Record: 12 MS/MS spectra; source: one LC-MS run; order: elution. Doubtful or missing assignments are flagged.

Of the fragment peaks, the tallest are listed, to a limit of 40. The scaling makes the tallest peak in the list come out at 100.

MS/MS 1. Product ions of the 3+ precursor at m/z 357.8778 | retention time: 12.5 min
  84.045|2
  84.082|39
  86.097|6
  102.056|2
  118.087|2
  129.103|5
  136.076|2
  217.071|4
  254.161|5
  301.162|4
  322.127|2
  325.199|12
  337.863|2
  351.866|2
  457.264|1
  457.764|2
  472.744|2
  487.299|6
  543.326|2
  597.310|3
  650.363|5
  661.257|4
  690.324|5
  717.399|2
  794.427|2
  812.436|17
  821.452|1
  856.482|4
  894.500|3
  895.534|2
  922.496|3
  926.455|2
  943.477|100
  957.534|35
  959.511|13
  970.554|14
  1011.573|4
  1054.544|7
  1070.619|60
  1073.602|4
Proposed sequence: unknown

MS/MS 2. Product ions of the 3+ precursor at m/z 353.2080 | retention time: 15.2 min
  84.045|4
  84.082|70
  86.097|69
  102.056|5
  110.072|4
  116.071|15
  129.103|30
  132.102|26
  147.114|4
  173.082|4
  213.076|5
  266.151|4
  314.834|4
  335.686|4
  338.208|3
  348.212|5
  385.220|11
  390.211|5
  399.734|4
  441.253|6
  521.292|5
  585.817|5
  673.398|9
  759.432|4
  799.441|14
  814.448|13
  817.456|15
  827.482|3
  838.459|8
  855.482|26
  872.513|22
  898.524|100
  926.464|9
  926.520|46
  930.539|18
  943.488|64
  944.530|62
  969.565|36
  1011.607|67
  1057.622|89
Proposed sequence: RVEERKGAL (strong)
Annotation:
  84.045|4 (immonium E-H2O)
  84.082|70 (immonium K-NH3)
  86.097|69 (immonium L/I)
  102.056|5 (immonium E)
  110.072|4 (n/a)
  116.071|15 (n/a)
  129.103|30 (n/a)
  132.102|26 (y1)
  147.114|4 (n/a)
  173.082|4 (n/a)
  213.076|5 (n/a)
  266.151|4 (n/a)
  314.834|4 (n/a)
  335.686|4 (b5²⁺)
  338.208|3 (n/a)
  348.212|5 (n/a)
  385.220|11 (b3)
  390.211|5 (n/a)
  399.734|4 (b6²⁺)
  441.253|6 (n/a)
  521.292|5 (n/a)
  585.817|5 (n/a)
  673.398|9 (y6)
  759.432|4 (n/a)
  799.441|14 (n/a)
  814.448|13 (n/a)
  817.456|15 (n/a)
  827.482|3 (a7)
  838.459|8 (b7-NH3)
  855.482|26 (b7)
  872.513|22 (n/a)
  898.524|100 (a8)
  926.464|9 (n/a)
  926.520|46 (b8)
  930.539|18 (n/a)
  943.488|64 (n/a)
  944.530|62 (n/a)
  969.565|36 (n/a)
  1011.607|67 (n/a)
  1057.622|89 (n/a)

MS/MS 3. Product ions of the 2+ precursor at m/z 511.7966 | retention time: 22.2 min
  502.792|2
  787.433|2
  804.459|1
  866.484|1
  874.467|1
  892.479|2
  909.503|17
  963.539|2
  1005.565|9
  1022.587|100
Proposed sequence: RPRHSVASL (strong)
Annotation:
  502.792|2 (precursor-H2O²⁺)
  787.433|2 (b7-NH3)
  804.459|1 (b7)
  866.484|1 (y8)
  874.467|1 (b8-NH3)
  892.479|2 (n/a)
  909.503|17 (n/a)
  963.539|2 (n/a)
  1005.565|9 (n/a)
  1022.587|100 (precursor)

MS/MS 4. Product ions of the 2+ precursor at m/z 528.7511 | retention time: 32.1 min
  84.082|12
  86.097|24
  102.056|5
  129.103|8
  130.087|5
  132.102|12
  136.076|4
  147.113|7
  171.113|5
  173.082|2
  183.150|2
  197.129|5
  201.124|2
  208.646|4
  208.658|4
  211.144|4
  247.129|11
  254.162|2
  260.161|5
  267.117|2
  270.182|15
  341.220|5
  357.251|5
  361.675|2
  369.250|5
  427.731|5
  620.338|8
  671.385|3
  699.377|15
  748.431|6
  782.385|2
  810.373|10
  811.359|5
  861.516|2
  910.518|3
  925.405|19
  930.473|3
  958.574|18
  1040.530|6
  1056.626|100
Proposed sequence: NPRPESEDL (very weak)
Annotation:
  84.082|12 (n/a)
  86.097|24 (immonium L/I)
  102.056|5 (immonium E)
  129.103|8 (n/a)
  130.087|5 (n/a)
  132.102|12 (y1)
  136.076|4 (n/a)
  147.113|7 (n/a)
  171.113|5 (n/a)
  173.082|2 (n/a)
  183.150|2 (n/a)
  197.129|5 (n/a)
  201.124|2 (n/a)
  208.646|4 (n/a)
  208.658|4 (n/a)
  211.144|4 (n/a)
  247.129|11 (y2)
  254.162|2 (n/a)
  260.161|5 (n/a)
  267.117|2 (n/a)
  270.182|15 (n/a)
  341.220|5 (n/a)
  357.251|5 (n/a)
  361.675|2 (n/a)
  369.250|5 (n/a)
  427.731|5 (n/a)
  620.338|8 (n/a)
  671.385|3 (n/a)
  699.377|15 (n/a)
  748.431|6 (n/a)
  782.385|2 (n/a)
  810.373|10 (b7)
  811.359|5 (n/a)
  861.516|2 (n/a)
  910.518|3 (n/a)
  925.405|19 (b8)
  930.473|3 (n/a)
  958.574|18 (n/a)
  1040.530|6 (n/a)
  1056.626|100 (n/a)

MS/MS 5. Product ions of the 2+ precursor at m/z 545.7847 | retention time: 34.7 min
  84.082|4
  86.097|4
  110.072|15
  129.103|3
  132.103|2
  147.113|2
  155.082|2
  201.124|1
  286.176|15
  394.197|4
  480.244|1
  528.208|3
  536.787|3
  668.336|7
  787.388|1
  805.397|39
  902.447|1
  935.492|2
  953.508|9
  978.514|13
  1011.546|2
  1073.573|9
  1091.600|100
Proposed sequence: HPRTPTDPGL (strong)
Annotation:
  84.082|4 (n/a)
  86.097|4 (immonium L/I)
  110.072|15 (immonium H)
  129.103|3 (n/a)
  132.103|2 (y1)
  147.113|2 (n/a)
  155.082|2 (n/a)
  201.124|1 (n/a)
  286.176|15 (y3)
  394.197|4 (b7-H2O²⁺)
  480.244|1 (b9²⁺)
  528.208|3 (n/a)
  536.787|3 (precursor-H2O²⁺)
  668.336|7 (int. PRTPTD)
  787.388|1 (b7-H2O)
  805.397|39 (b7)
  902.447|1 (b8)
  935.492|2 (y9-H2O)
  953.508|9 (y9)
  978.514|13 (n/a)
  1011.546|2 (n/a)
  1073.573|9 (n/a)
  1091.600|100 (n/a)

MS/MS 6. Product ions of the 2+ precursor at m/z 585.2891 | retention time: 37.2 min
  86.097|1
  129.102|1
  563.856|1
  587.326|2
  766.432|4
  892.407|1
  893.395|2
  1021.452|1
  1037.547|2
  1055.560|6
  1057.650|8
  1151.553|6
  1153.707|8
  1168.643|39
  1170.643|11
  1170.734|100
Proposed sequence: QPFHREDQL (weak)
Annotation:
  86.097|1 (immonium L/I)
  129.102|1 (n/a)
  563.856|1 (n/a)
  587.326|2 (n/a)
  766.432|4 (n/a)
  892.407|1 (b7-H2O)
  893.395|2 (b7-NH3)
  1021.452|1 (b8-NH3)
  1037.547|2 (n/a)
  1055.560|6 (n/a)
  1057.650|8 (n/a)
  1151.553|6 (n/a)
  1153.707|8 (n/a)
  1168.643|39 (n/a)
  1170.643|11 (n/a)
  1170.734|100 (n/a)

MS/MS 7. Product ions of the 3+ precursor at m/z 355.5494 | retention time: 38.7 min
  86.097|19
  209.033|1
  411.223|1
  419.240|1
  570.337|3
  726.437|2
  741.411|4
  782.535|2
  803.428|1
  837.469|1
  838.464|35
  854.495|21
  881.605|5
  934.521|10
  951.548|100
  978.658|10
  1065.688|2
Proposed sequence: LPQRPNARL (very strong)
Annotation:
  86.097|19 (immonium L/I)
  209.033|1 (n/a)
  411.223|1 (n/a)
  419.240|1 (y7-NH3²⁺)
  570.337|3 (y5)
  726.437|2 (y6)
  741.411|4 (n/a)
  782.535|2 (n/a)
  803.428|1 (n/a)
  837.469|1 (y7-NH3)
  838.464|35 (n/a)
  854.495|21 (y7)
  881.605|5 (n/a)
  934.521|10 (y8-NH3)
  951.548|100 (y8)
  978.658|10 (n/a)
  1065.688|2 (n/a)

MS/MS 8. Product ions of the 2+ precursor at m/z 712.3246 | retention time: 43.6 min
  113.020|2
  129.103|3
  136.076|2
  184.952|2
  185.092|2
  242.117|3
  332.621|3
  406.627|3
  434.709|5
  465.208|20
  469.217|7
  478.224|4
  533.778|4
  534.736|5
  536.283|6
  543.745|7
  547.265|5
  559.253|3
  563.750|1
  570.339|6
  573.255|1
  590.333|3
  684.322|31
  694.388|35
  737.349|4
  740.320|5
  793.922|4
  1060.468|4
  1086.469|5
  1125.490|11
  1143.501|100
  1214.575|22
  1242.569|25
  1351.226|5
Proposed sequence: FRQDHPSSMGVY (very strong)
Annotation:
  113.020|2 (n/a)
  129.103|3 (n/a)
  136.076|2 (immonium Y)
  184.952|2 (n/a)
  185.092|2 (int. PS)
  242.117|3 (n/a)
  332.621|3 (n/a)
  406.627|3 (n/a)
  434.709|5 (b7²⁺)
  465.208|20 (n/a)
  469.217|7 (y4)
  478.224|4 (b8²⁺)
  533.778|4 (n/a)
  534.736|5 (b9-H2O²⁺)
  536.283|6 (n/a)
  543.745|7 (b9²⁺)
  547.265|5 (b4)
  559.253|3 (int. PSSMGV)
  563.750|1 (b10-NH3²⁺)
  570.339|6 (n/a)
  573.255|1 (n/a)
  590.333|3 (n/a)
  684.322|31 (b5)
  694.388|35 (n/a)
  737.349|4 (n/a)
  740.320|5 (y7)
  793.922|4 (n/a)
  1060.468|4 (n/a)
  1086.469|5 (b9)
  1125.490|11 (b10-H2O)
  1143.501|100 (b10)
  1214.575|22 (a11)
  1242.569|25 (b11)
  1351.226|5 (n/a)

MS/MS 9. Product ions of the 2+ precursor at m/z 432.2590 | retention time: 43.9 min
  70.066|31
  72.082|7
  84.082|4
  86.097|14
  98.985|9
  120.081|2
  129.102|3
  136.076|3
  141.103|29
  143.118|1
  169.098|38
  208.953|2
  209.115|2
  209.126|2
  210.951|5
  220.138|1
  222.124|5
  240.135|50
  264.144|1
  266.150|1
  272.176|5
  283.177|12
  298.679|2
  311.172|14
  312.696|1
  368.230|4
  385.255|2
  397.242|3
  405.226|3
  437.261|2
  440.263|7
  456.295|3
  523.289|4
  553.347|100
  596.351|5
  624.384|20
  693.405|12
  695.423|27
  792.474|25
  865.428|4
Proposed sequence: APAAPAPRL (very strong)
Annotation:
  70.066|31 (immonium P)
  72.082|7 (n/a)
  84.082|4 (n/a)
  86.097|14 (immonium L/I)
  98.985|9 (n/a)
  120.081|2 (n/a)
  129.102|3 (n/a)
  136.076|3 (n/a)
  141.103|29 (a2)
  143.118|1 (n/a)
  169.098|38 (b2)
  208.953|2 (n/a)
  209.115|2 (n/a)
  209.126|2 (n/a)
  210.951|5 (n/a)
  220.138|1 (y4-NH3²⁺)
  222.124|5 (b3-H2O)
  240.135|50 (b3)
  264.144|1 (n/a)
  266.150|1 (int. PAP)
  272.176|5 (n/a)
  283.177|12 (a4)
  298.679|2 (n/a)
  311.172|14 (b4)
  312.696|1 (y6²⁺)
  368.230|4 (y3-NH3)
  385.255|2 (y3)
  397.242|3 (n/a)
  405.226|3 (n/a)
  437.261|2 (n/a)
  440.263|7 (n/a)
  456.295|3 (y4)
  523.289|4 (n/a)
  553.347|100 (y5)
  596.351|5 (n/a)
  624.384|20 (y6)
  693.405|12 (n/a)
  695.423|27 (y7)
  792.474|25 (y8)
  865.428|4 (n/a)

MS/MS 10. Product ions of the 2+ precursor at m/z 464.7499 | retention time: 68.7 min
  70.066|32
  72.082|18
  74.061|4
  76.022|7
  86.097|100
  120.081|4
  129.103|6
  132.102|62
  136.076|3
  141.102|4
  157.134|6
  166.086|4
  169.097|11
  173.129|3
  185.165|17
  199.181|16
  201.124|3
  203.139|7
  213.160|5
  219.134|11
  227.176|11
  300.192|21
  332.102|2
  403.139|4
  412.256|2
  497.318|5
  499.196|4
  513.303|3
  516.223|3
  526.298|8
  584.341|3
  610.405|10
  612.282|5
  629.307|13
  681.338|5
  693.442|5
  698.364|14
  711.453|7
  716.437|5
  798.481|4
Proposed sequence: ILANNCPAL (very strong)
Annotation:
  70.066|32 (immonium P)
  72.082|18 (n/a)
  74.061|4 (n/a)
  76.022|7 (n/a)
  86.097|100 (immonium L/I)
  120.081|4 (n/a)
  129.103|6 (n/a)
  132.102|62 (y1)
  136.076|3 (n/a)
  141.102|4 (int. PA-CO)
  157.134|6 (n/a)
  166.086|4 (n/a)
  169.097|11 (int. PA)
  173.129|3 (n/a)
  185.165|17 (n/a)
  199.181|16 (a2)
  201.124|3 (n/a)
  203.139|7 (y2)
  213.160|5 (n/a)
  219.134|11 (n/a)
  227.176|11 (b2)
  300.192|21 (y3)
  332.102|2 (int. NNC)
  403.139|4 (int. ANNC)
  412.256|2 (b4)
  497.318|5 (n/a)
  499.196|4 (n/a)
  513.303|3 (n/a)
  516.223|3 (n/a)
  526.298|8 (b5)
  584.341|3 (n/a)
  610.405|10 (n/a)
  612.282|5 (b6-NH3)
  629.307|13 (b6)
  681.338|5 (n/a)
  693.442|5 (n/a)
  698.364|14 (n/a)
  711.453|7 (n/a)
  716.437|5 (n/a)
  798.481|4 (n/a)

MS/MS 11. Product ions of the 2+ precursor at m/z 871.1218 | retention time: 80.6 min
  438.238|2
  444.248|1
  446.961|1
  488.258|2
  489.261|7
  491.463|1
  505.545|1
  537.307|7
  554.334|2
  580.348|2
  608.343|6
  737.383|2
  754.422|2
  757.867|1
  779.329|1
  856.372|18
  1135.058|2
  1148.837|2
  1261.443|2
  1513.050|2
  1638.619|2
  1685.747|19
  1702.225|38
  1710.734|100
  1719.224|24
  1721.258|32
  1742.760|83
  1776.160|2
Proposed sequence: no confident match

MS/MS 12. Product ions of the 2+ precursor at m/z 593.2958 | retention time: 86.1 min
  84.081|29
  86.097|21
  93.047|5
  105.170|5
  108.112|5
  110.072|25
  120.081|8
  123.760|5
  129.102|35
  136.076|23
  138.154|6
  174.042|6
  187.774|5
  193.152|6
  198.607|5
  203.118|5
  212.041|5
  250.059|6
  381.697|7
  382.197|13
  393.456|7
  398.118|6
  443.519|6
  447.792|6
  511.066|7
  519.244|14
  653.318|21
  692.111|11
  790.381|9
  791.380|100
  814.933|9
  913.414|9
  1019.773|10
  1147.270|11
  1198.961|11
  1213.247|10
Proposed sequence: unassigned

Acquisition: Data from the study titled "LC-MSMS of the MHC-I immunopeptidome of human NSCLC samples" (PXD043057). This one is from Homo sapiens. Keep in mind that nobody digested this sample with a protease before measuring it. The mass spectrometer used for acquisition was orbitrap.